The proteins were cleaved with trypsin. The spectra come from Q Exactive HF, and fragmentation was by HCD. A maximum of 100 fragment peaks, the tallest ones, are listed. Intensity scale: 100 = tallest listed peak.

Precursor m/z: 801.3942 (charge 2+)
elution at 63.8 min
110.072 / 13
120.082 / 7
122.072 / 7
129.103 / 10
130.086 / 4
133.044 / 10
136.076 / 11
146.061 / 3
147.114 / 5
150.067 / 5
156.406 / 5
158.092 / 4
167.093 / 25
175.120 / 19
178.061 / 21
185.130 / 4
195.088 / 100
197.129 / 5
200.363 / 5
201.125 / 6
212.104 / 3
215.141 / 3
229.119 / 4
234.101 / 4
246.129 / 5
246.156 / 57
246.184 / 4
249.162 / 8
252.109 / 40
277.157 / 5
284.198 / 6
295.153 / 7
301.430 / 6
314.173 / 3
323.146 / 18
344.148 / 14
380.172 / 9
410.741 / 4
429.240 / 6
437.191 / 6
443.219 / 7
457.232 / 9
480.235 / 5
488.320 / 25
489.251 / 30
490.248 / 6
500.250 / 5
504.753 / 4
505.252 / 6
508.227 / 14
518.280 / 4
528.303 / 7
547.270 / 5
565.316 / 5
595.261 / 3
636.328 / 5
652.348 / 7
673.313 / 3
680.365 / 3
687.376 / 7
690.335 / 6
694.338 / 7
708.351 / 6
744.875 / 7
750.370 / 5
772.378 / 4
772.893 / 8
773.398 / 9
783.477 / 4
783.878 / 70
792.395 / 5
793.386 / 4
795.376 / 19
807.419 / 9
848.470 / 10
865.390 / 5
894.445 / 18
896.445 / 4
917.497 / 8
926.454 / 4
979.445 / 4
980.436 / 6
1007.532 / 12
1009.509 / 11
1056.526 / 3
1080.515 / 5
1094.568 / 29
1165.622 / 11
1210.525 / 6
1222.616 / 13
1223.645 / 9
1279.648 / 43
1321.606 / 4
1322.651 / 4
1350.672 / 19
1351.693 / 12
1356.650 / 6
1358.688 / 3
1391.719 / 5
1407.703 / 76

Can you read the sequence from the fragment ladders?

The 2+ precursor ion, m/z 801.3942, has neutral mass 1600.774 Da.

y ladder, starting at 19.018 for water plus a proton, read from the C-terminus:
y1 175.120: +156.102 = R
y2 246.156: +71.036 = A
y4 547.270: +301.114 = tentatively D + W, order unknown
y5 694.338: +147.068 = F
y6 795.376: +101.038 = T
y7 894.445: +99.069 = V
y8 1007.532: +113.087 = L/I
y9 1094.568: +87.036 = S
y10 1165.622: +71.054 = A
y(n) 1279.648: +114.026 = a gap consistent with N, or G + G
y(n) 1350.672: +71.024 = A
y(n) 1407.703: +57.031 = G
From the final y ion to the full peptide (MH+): 194.08 = tentatively G + H, order unknown

The b series is read from the N-terminus and starts from a proton (1.007):
b2 195.088: +194.081 = tentatively G + H, order unknown
b3 252.109: +57.021 = G
b4 323.146: +71.037 = A
b5 380.172: +57.026 = G
b6 437.191: +57.019 = G
b7 508.227: +71.036 = A
b8 595.261: +87.034 = S
b9 708.351: +113.090 = L/I
b10 807.419: +99.068 = V
b(n) 1356.650: +549.231 = unidentified residues
Delta (MH+ - H2O - last b): 227.12 = tentatively A + R, or L/I + N, or Q + V, order unknown

Together the steps give [gap 194.081]GAGGASLVTF[gap 301.114]AR, with each open stretch written as its mass. Mass does not tell L from I, so L stands for either.

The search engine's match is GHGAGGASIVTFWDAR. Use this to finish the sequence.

The gap of 194.081 is GH, calculated 194.080.
The gap of 301.114 is WD, calculated 301.106.
Total: 1600.775 Da calculated, 1600.774 Da from the precursor.

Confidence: near certain
Peaks accounted for: 195.088 -> b2, 1407.703 -> y14, 246.156 -> y2, 1279.648 -> y12, 252.109 -> b3, 1094.568 -> y9, 167.093 -> a2, 175.120 -> y1, 1350.672 -> y13, 795.376 -> y6, 894.445 -> y7, 323.146 -> b4, 508.227 -> b7, 110.072 -> imm. H, 1222.616 -> y11, 1007.532 -> y8, 1165.622 -> y10, 773.398 -> y15²⁺ isotope, 380.172 -> b5, 807.419 -> b10, 772.893 -> y15²⁺, 120.082 -> imm. F, 295.153 -> a4, 694.338 -> y5, 690.335 -> b9-H2O, 1356.650 -> b14, 437.191 -> b6, 708.351 -> b9, 201.125 -> internal SI, 480.235 -> a7, 792.395 -> precursor-H2O²⁺, 547.270 -> y4, 158.092 -> y1-NH3, 234.101 -> b3-H2O, 595.261 -> b8
Apparently also in the isolation window: INTHVSPVC(+57.02)LAETNDNFPGGMK, 3+, precursor 801.05. Ions: 147.114 -> y1, 489.251 -> y5, 652.348 -> b6, 848.470 -> b8, 865.390 -> y8